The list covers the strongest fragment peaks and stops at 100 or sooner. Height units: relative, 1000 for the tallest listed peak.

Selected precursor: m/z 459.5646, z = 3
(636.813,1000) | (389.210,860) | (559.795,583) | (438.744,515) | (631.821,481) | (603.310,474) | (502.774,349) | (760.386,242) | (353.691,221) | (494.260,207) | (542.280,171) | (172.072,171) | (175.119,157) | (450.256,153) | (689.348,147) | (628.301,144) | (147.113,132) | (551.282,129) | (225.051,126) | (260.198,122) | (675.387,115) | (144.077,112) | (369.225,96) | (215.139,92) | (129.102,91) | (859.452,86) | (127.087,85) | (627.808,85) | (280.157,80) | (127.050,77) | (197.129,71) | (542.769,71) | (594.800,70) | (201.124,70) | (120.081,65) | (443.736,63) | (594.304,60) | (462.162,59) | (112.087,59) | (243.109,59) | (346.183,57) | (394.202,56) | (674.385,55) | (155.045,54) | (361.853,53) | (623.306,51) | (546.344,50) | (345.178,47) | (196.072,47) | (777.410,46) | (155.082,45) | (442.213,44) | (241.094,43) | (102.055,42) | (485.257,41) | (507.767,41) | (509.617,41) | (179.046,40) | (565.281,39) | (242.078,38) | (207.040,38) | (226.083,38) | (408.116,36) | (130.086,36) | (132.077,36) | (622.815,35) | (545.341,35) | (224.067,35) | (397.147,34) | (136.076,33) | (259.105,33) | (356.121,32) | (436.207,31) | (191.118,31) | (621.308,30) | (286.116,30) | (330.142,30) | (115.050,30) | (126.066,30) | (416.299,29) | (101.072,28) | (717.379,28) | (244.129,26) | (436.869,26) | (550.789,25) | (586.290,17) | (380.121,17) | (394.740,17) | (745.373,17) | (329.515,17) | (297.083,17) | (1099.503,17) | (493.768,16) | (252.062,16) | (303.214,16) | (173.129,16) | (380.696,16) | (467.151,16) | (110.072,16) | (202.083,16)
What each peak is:
101.072  Imm-Q
112.087  Imm-R-NH3
120.081  Imm-F
144.077  a2
155.045  b2-NH3
172.072  b2
175.119  y1
202.083  internal SN
241.094  b3-H2O
242.078  b3-NH3
243.109  internal NQ
259.105  b3
280.157  y5^2
330.142  internal SNQ
345.178  y6-NH3^2
346.183  y3
353.691  y6^2
356.121  b4-NH3
380.696  y7-NH3^2
389.210  y7^2
438.744  y8^2
485.257  y4-NH3
494.260  y9-NH3^2
502.774  y9^2
542.280  y5-NH3
551.282  y10-NH3^2
559.795  y10^2
594.304  y11-H2O^2
594.800  y11-NH3^2
603.310  y11^2
622.815  y12-H2O^2
623.306  y12-NH3^2
631.821  y12^2
689.348  y6-NH3
760.386  y7-NH3
777.410  y7
859.452  y8-NH3
Leading candidate: NGSNQVAFGRGNR
Chance of being right: 99%
Other candidates: none
Chemical formula: C55H89N23O19
Precursor error: +1.1 ppm
Share of listed intensity explained: 59%
Observed mass: 1375.672 Da
Order not shown by the fragments: G9-R10, G11-N12

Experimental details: The sample was obtained from Homo sapiens. Recorded for this sample: material: stimulated saliva; extract: LysC and trypsin digest; method: nano-LC C18 reversed phase, Q Exactive HF, top12 DDA HCD. Fragmentation type: HCD.